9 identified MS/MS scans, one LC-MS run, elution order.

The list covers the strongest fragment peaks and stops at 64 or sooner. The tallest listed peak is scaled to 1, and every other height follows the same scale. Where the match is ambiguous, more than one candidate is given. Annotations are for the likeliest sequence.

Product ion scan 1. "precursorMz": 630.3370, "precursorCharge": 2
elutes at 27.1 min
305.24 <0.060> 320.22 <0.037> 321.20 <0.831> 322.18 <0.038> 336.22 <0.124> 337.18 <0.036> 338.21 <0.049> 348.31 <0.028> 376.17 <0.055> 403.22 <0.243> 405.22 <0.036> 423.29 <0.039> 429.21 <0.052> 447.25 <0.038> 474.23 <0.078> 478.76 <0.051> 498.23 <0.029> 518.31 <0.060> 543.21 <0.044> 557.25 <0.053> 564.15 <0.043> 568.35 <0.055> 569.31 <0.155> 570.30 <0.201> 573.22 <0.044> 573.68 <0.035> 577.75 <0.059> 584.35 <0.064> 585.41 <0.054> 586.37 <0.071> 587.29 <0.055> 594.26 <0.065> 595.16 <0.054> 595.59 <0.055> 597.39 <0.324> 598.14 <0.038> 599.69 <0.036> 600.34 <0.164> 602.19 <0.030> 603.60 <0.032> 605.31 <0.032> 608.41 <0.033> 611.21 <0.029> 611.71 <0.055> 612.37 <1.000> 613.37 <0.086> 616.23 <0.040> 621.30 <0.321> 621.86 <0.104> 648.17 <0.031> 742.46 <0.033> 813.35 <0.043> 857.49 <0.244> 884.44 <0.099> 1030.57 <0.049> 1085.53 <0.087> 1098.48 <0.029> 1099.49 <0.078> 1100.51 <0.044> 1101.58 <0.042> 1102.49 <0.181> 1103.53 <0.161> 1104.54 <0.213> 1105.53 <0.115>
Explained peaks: 403.22 = y3 | 813.35 = y7 | 884.44 = y8 | 376.17 = b1 | 447.25 = b2 | 605.31 = b4 | 742.46 = b5 | 857.49 = b6 | 1085.53 = b8 | 348.31 = a1 | 621.30 = precursor-H2O^2+
Potential peptides:
1. [TMTpro]-AAASHDVER 99%
Modified residues: a TMTpro tag on the N-terminus; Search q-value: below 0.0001

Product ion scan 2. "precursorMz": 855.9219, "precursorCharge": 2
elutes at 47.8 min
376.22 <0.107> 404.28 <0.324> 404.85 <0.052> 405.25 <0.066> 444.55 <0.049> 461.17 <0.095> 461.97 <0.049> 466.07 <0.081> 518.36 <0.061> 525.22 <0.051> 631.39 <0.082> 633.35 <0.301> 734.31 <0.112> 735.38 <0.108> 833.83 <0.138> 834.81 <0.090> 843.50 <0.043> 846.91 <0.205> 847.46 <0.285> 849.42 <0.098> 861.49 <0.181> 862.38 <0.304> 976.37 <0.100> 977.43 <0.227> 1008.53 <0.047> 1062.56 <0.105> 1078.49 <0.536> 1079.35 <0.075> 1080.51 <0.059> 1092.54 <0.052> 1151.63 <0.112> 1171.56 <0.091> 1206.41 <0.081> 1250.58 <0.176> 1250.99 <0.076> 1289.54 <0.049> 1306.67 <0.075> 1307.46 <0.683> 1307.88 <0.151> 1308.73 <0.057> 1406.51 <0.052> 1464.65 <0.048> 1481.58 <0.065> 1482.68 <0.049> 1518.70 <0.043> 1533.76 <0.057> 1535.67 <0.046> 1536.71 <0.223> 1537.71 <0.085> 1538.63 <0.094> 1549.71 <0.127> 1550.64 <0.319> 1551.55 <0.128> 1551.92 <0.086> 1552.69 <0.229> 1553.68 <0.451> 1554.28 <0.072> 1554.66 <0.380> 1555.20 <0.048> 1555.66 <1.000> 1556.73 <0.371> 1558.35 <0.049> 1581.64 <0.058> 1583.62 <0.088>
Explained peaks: 461.17 = y4 | 631.39 = y6 | 1078.49 = y10 | 1307.46 = y12 | 518.36 = b2 | 633.35 = b3 | 1151.63 = b8 | 1250.58 = b9 | 1536.71 = b12 | 862.38 = b5-H2O | 1062.56 = b7-H2O | 1518.70 = b12-H2O | 376.22 = a1 | 404.28 = y3 or b1 | 846.91 = precursor-H2O^2+ | 1079.35 = y10 M+1 | 1537.71 = b12 M+1
Potential peptides:
1. [TMTpro]-VNDC[Carbamidomethyl]SSIAVGNDR 99%
Modified residues: a TMTpro tag on the N-terminus and carbamidomethylation on C4; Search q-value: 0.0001

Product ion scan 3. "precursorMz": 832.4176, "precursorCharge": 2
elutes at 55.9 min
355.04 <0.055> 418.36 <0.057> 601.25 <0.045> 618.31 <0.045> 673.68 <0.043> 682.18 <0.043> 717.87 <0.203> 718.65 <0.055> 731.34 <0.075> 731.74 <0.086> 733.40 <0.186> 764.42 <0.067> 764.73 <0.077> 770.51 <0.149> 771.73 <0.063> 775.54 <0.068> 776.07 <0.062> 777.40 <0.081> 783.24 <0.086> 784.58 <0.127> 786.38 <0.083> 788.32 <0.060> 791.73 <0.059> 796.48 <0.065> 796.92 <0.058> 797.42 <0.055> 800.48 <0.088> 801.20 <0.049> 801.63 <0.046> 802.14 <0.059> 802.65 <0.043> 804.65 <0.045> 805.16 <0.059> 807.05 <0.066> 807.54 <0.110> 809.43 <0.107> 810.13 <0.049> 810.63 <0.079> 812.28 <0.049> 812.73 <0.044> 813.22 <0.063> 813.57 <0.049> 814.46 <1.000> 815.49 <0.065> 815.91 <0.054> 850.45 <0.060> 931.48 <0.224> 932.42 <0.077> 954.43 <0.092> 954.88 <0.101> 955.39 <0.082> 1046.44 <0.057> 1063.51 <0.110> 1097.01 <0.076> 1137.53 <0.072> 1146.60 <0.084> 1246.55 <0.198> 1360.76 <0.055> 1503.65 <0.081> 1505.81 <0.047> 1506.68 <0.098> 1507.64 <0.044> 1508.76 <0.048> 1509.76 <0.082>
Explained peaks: 601.25 = y5 | 931.48 = y8 | 1246.55 = y11 | 418.36 = b1 | 618.31 = b3 | 733.40 = b4 | 1063.51 = b7 | 1360.76 = b10 | 786.38 = b5-H2O
Potential peptides:
1. [TMTpro]-IAEDAQMPAEER 99%
Modified residues: a TMTpro tag on the N-terminus; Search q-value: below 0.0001

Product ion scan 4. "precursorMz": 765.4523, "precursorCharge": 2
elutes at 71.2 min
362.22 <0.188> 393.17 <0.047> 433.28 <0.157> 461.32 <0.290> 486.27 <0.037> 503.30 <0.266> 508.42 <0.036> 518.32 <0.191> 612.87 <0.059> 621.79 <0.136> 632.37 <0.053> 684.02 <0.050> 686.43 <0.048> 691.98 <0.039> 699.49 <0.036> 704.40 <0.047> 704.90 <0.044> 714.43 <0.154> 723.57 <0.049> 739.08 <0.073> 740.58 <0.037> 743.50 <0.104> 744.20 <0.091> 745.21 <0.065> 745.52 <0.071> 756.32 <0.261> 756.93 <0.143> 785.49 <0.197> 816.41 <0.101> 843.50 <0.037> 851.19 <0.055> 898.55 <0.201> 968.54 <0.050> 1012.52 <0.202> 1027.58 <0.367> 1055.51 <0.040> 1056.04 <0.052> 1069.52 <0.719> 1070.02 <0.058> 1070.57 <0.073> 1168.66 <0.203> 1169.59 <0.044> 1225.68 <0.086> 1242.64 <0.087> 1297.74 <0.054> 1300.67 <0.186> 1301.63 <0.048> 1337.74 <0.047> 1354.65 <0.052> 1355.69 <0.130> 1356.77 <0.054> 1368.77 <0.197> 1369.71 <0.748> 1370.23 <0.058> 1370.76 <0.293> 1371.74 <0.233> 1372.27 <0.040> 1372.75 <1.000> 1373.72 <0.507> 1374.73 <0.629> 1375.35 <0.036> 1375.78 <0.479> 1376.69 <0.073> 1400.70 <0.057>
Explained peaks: 503.30 = y4 | 632.37 = y5 | 745.52 = y6 | 816.41 = y7 | 1012.52 = y9 | 1069.52 = y10 | 1168.66 = y11 | 362.22 = b1 | 461.32 = b2 | 518.32 = b3 | 714.43 = b5 | 785.49 = b6 | 898.55 = b7 | 1027.58 = b8 | 1242.64 = b10 | 1355.69 = b11 | 486.27 = y4-NH3 | 1225.68 = b10-NH3 | 1337.74 = b11-H2O | 433.28 = a2 | 686.43 = a5 | 756.32 = precursor-H2O^2+ | 1169.59 = y11 M+1 | 1356.77 = b11 M+1
Potential peptides:
1. [TMTpro]-GVGPVALENTIR 99%
Modified residues: a TMTpro tag on the N-terminus; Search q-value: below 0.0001

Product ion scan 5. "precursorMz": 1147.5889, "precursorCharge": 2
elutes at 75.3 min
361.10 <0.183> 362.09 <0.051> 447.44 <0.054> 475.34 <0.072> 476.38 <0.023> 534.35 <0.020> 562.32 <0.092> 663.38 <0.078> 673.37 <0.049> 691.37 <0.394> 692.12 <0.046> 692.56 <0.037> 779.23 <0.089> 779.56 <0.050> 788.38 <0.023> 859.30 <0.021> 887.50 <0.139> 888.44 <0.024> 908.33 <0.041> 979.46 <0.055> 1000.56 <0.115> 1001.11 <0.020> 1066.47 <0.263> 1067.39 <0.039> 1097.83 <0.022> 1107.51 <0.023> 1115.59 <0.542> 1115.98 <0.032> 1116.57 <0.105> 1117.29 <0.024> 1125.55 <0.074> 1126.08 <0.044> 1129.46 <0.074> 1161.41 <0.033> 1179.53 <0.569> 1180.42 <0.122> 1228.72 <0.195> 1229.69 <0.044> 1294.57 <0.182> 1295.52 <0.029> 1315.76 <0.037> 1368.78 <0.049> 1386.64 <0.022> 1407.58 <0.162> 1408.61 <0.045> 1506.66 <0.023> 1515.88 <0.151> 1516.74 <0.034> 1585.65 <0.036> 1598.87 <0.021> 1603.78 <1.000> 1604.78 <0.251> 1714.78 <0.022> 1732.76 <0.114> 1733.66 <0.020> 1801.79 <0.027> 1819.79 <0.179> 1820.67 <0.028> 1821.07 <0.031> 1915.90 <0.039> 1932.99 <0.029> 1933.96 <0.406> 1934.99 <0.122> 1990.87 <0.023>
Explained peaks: 361.10 = y3 | 779.23 = y7 | 908.33 = y8 | 979.46 = y9 | 1066.47 = y10 | 1179.53 = y11 | 1294.57 = y12 | 1407.58 = y13 | 1506.66 = y14 | 1603.78 = y15 | 1732.76 = y16 | 1819.79 = y17 | 1932.99 = y18 | 475.34 = b2 | 562.32 = b3 | 691.37 = b4 | 788.38 = b5 | 887.50 = b6 | 1000.56 = b7 | 1115.59 = b8 | 1228.72 = b9 | 1315.76 = b10 | 1386.64 = b11 | 1515.88 = b12 | 1933.96 = b16 | 1990.87 = b17 | 1585.65 = y15-H2O | 1714.78 = y16-H2O | 1801.79 = y17-H2O | 673.37 = b4-H2O | 1368.78 = b11-H2O | 1598.87 = b13-H2O | 447.44 = a2 | 534.35 = a3 | 663.38 = a4 | 476.38 = b2 M+1 | 888.44 = b6 M+1 | 1067.39 = y10 M+1 | 1180.42 = y11 M+1 | 1229.69 = b9 M+1 | 1295.52 = y12 M+1 | 1408.61 = y13 M+1 | 1516.74 = b12 M+1 | 1604.78 = y15 M+1 | 1733.66 = y16 M+1 | 1820.67 = y17 M+1 | 1934.99 = b16 M+1
Potential peptides:
1. [TMTpro]-GLSEPVLDISAETTTDGER 99%
Modified residues: a TMTpro tag on the N-terminus; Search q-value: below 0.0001

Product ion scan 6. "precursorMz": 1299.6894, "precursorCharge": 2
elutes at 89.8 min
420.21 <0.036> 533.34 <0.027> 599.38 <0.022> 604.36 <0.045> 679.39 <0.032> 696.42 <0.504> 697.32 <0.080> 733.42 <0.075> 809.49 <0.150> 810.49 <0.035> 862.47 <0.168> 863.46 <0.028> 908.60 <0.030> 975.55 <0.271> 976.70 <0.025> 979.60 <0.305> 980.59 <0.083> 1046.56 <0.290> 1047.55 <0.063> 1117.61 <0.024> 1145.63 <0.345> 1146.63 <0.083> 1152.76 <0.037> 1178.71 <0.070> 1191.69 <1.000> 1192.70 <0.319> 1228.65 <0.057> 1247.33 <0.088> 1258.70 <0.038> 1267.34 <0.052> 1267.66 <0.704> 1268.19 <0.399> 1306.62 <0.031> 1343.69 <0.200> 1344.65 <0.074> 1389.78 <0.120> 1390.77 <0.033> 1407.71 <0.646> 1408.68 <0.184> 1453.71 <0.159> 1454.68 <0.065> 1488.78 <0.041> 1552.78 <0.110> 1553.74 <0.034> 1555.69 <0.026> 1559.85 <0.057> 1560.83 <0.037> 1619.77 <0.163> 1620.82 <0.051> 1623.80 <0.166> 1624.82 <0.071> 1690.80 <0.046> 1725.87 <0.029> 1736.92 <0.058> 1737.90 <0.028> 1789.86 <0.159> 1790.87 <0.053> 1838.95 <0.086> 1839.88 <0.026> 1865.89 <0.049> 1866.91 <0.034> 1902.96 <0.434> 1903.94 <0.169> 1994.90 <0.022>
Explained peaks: 599.38 = y5 | 696.42 = y6 | 809.49 = y7 | 908.60 = y8 | 979.60 = y9 | 1191.69 = y11 | 1306.62 = y12 | 1453.71 = y13 | 1552.78 = y14 | 1623.80 = y15 | 1736.92 = y16 | 1865.89 = y17 | 1994.90 = y18 | 420.21 = b1 | 533.34 = b2 | 604.36 = b3 | 733.42 = b4 | 862.47 = b5 | 975.55 = b6 | 1046.56 = b7 | 1145.63 = b8 | 1407.71 = b10 | 1619.77 = b12 | 1690.80 = b13 | 1789.86 = b14 | 1902.96 = b15 | 679.39 = y6-NH3 | 1389.78 = b10-H2O | 1117.61 = a8 | 697.32 = y6 M+1 | 810.49 = y7 M+1 | 863.46 = b5 M+1 | 976.70 = b6 M+1 | 980.59 = y9 M+1 | 1047.55 = b7 M+1 | 1146.63 = b8 M+1 | 1192.70 = y11 M+1 | 1390.77 = b10-H2O M+1 | 1408.68 = b10 M+1 | 1454.68 = y13 M+1 | 1553.74 = y14 M+1 | 1620.82 = b12 M+1 | 1624.82 = y15 M+1 | 1737.90 = y16 M+1 | 1790.87 = b14 M+1 | 1866.91 = y17 M+1 | 1903.94 = b15 M+1
Potential peptides:
1. [TMTpro]-DIAEEIAVM[Oxidation]DPDAVLPPVVER 99%
Modified residues: a TMTpro tag on the N-terminus and oxidation on M9; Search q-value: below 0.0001

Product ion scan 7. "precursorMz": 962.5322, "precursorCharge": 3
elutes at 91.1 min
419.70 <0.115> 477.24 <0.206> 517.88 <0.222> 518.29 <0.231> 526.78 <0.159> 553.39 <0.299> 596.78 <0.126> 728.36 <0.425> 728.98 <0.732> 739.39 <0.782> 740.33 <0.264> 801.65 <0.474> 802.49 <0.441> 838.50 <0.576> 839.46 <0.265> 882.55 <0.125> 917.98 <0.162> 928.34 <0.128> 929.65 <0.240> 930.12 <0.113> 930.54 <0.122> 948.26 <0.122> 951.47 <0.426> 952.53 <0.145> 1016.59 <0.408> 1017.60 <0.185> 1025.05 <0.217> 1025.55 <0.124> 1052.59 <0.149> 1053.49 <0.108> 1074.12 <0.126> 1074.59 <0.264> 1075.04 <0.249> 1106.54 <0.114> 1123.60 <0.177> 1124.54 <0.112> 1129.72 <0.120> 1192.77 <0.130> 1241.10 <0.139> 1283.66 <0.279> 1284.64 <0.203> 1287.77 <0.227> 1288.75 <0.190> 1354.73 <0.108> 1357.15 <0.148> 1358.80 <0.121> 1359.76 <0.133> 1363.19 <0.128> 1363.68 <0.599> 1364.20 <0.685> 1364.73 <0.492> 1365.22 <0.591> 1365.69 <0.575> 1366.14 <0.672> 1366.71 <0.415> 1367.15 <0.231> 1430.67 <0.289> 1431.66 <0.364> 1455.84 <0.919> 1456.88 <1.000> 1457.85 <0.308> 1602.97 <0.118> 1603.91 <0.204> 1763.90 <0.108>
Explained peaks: 801.65 = y4 | 929.65 = y6 | 1016.59 = y7 | 1129.72 = y8 | 1287.77 = y10 | 1358.80 = y11 | 1455.84 = y12 | 728.36 = y12^2+ | 1602.97 = y13 | 917.98 = y15^2+ | 1025.05 = y17^2+ | 1074.59 = y18^2+ | 1241.10 = y21^2+ | 477.24 = b2 | 739.39 = b4 | 838.50 = b5 | 419.70 = b5^2+ | 951.47 = b6 | 1052.59 = b7 | 526.78 = b7^2+ | 1123.60 = b8 | 1283.66 = b9 | 1430.67 = b10 | 740.33 = b4 M+1 | 839.46 = b5 M+1 | 952.53 = b6 M+1 | 1017.60 = y7 M+1 | 1053.49 = b7 M+1 | 1124.54 = b8 M+1 | 1284.64 = b9 M+1 | 1288.75 = y10 M+1 | 1456.88 = y12 M+1
Potential peptides:
1. [TMTpro]-TAFDVLTAC[Carbamidomethyl]FPAGTLSGAPK[TMTpro]PR 99%
Modified residues: a TMTpro tag on the N-terminus, carbamidomethylation on C9 and a TMTpro tag on K20; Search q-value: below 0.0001

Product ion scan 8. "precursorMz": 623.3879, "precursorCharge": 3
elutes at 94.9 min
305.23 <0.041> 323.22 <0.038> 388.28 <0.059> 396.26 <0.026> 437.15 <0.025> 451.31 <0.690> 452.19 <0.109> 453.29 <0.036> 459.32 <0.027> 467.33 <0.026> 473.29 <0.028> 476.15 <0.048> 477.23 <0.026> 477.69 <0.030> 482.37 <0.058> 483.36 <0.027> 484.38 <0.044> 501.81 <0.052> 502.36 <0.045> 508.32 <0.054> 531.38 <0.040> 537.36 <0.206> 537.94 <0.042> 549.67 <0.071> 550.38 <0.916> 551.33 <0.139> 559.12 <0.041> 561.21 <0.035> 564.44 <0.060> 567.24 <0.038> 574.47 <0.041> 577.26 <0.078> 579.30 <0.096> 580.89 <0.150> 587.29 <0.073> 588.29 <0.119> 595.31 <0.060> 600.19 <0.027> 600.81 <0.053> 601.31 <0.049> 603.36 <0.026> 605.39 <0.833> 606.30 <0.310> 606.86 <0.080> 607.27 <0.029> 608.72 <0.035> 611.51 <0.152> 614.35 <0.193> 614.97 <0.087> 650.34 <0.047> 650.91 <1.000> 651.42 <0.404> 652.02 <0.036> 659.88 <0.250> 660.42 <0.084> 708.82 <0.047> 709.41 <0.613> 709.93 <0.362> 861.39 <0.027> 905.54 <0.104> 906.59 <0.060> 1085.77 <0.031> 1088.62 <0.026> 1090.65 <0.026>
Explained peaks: 451.31 = y1 | 550.38 = y2 | 482.37 = y7^2+ | 531.38 = b2 | 905.54 = b5 | 501.81 = b6^2+ | 537.36 = b7^2+ | 580.89 = b8^2+ | 659.88 = b10^2+ | 709.41 = b11^2+ | 603.36 = y3-H2O | 650.91 = b10-H2O^2+ | 452.19 = y1 M+1 | 551.33 = y2 M+1 | 906.59 = b5 M+1
Potential peptides:
1. [TMTpro]-LLFLNPASSAVK[TMTpro] 90%
Modified residues: a TMTpro tag on the N-terminus and a TMTpro tag on K12; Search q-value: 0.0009

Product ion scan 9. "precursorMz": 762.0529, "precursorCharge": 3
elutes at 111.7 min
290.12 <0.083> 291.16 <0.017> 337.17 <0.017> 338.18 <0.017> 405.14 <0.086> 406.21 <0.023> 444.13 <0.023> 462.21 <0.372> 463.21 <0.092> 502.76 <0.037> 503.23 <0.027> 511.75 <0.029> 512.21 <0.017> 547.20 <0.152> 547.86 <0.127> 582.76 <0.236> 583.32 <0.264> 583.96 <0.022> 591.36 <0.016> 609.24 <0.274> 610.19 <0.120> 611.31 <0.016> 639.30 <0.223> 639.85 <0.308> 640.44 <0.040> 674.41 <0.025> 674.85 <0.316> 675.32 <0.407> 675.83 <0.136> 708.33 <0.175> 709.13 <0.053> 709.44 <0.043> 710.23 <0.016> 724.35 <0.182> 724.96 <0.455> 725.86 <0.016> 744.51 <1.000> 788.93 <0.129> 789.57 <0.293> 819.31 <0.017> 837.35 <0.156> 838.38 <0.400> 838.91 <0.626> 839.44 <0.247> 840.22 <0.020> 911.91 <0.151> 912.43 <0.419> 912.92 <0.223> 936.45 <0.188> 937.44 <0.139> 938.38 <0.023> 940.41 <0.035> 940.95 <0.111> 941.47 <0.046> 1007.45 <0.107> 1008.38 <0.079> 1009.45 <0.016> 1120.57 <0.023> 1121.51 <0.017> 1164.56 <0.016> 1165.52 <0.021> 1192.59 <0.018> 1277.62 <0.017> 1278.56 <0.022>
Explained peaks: 290.12 = y2 | 405.14 = y3 | 462.21 = y4 | 609.24 = y5 | 708.33 = y6 | 837.35 = y7 | 936.45 = y8 | 1007.45 = y9 | 1120.57 = y10 | 511.75 = b7^2+ | 1164.56 = b9 | 582.76 = b9^2+ | 1277.62 = b10 | 639.30 = b10^2+ | 674.85 = b11^2+ | 724.35 = b12^2+ | 788.93 = b13^2+ | 838.91 = b14^2+ | 912.43 = b15^2+ | 940.95 = b16^2+ | 444.13 = y4-H2O | 406.21 = y3 M+1 | 463.21 = y4 M+1 | 610.19 = y5 M+1 | 709.13 = y6 M+1 | 937.44 = y8 M+1 | 1008.38 = y9 M+1 | 1121.51 = y10 M+1
Potential peptides:
1. [TMTpro]-AMDADTLAALAVEVFGDDR 99%
Modified residues: a TMTpro tag on the N-terminus; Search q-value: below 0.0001

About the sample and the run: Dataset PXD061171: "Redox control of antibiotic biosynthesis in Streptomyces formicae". In terms of species, the sample is from Streptomyces formicae. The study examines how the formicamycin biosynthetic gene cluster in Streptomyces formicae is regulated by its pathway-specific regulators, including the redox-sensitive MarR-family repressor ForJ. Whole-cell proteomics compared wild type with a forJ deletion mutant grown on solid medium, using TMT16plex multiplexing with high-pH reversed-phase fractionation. Biomass from SFM agar (5 days, cellophane) lysed in SDS, chloroform/methanol precipitation, trypsin digestion in SDC, TMT16plex labelling, pooled, high-pH reversed-phase fractionation, LC-MS/MS on Orbitrap Eclipse. Conditions of this sample: material: whole-cell biomass; medium: SFM agar; time: 5 days growth. The sample was digested using trypsin. Instrument = Orbitrap Eclipse; fragmentation = CID. Expect fragment mass errors of up to 0.5 m/z.